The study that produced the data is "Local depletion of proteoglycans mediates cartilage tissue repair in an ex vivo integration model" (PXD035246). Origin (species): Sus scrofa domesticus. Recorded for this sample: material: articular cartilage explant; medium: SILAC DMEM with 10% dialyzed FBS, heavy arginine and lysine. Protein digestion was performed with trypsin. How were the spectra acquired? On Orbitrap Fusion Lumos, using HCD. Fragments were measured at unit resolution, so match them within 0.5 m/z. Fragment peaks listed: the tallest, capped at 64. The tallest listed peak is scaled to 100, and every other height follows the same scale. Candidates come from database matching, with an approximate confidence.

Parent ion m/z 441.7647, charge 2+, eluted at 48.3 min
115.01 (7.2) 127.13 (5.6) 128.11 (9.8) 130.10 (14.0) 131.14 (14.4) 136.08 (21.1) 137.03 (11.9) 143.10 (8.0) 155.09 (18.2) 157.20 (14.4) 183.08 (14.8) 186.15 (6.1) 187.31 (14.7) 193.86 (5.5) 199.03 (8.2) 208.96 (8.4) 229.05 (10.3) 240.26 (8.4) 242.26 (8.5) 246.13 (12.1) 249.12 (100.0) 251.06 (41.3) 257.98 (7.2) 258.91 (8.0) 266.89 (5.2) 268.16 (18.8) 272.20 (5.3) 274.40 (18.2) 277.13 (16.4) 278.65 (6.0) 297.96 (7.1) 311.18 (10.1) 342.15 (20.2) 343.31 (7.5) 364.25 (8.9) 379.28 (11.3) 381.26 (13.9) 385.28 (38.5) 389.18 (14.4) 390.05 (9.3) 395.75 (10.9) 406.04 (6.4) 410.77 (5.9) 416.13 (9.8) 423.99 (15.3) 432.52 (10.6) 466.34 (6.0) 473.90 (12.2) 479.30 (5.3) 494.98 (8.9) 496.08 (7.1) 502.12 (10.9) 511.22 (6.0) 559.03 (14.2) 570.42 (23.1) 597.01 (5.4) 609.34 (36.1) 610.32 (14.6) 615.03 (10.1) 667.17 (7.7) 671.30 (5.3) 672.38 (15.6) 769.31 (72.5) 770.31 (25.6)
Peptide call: IC(cam)LDILK(+8)
Confidence: 0.50
Lower-ranked matches: LC(cam)LDLLK(+8) - 0.50
Neutral mass: 881.515 Da
Peak assignments (first sequence): y1 = 155.09 | y2 = 268.16 | y3 = 381.26 | y4++ = 249.12 | y5 = 609.34 | y6 = 769.31 | y6++ = 385.28 | b4 = 502.12 | y3-NH3 = 364.25 | y4-NH3 = 479.30 | a2 = 246.13 | y5 isotope = 610.32 | y6 isotope = 770.31